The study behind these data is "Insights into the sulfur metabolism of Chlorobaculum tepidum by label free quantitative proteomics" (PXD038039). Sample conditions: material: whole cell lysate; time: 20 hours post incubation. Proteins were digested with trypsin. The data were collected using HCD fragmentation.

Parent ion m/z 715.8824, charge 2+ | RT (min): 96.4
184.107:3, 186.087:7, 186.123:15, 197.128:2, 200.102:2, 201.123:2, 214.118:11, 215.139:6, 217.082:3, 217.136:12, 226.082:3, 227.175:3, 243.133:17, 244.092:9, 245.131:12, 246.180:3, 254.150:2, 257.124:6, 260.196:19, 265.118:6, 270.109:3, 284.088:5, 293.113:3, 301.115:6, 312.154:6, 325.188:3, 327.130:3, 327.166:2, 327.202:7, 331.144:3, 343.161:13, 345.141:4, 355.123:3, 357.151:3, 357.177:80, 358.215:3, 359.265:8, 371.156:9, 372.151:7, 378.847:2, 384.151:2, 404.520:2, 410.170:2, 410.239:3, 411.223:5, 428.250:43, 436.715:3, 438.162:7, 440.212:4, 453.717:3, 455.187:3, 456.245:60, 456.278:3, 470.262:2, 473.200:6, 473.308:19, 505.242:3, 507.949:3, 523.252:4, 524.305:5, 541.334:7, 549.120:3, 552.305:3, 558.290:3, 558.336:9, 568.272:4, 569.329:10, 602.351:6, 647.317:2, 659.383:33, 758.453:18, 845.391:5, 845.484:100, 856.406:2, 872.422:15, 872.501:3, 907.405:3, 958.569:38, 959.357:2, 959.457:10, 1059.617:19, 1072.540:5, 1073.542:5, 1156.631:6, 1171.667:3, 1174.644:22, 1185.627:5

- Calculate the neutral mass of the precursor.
  1429.750 Da, which is the difference m/z − 1.00728 multiplied by 2.

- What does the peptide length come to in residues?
  It contains 14 residues.

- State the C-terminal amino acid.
  R, that is, arginine.

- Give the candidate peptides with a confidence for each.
  AGQDTISVTGNVLR, 99%

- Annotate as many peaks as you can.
  257.124 is b3, 301.115 is internal GQD, 327.130 is internal QDT-H2O, 327.202 is internal NVL, 345.141 is internal QDT, 355.123 is b4-NH3, 372.151 is b4, 455.187 is b5-H2O, 473.200 is b5, 558.336 is y5, 568.272 is b6-H2O, 659.383 is y6, 758.453 is y7, 845.484 is y8, 856.406 is b9-NH3, 958.569 is y9, 1059.617 is y10, 1156.631 is y11-H2O, 1174.644 is y11
Likely also present: MILLSPQEQQSR (2+, m/z 715.38): 245.131 is b2, 358.215 is b3, 872.422 is y7, 959.457 is y8, 1072.540 is y9, 1185.627 is y10